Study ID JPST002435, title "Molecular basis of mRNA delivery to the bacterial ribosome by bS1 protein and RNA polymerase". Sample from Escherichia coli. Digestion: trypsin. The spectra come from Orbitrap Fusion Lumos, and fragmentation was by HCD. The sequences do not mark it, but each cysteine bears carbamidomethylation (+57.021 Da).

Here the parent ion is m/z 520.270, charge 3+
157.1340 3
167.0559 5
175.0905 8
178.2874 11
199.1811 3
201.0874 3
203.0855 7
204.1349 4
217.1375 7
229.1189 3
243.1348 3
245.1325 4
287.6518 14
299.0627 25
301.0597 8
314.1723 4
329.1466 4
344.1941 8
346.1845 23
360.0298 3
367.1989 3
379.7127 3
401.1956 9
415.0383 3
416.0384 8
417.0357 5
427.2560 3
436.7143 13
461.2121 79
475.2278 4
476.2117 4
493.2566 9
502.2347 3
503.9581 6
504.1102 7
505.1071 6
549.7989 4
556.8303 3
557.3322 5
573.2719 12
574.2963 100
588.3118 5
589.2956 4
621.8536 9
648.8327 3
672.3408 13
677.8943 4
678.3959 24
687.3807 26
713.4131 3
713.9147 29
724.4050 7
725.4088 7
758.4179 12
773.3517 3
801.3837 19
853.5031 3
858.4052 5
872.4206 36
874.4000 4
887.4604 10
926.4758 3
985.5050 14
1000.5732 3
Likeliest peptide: unidentified
Precursor neutral mass: 1557.788 Da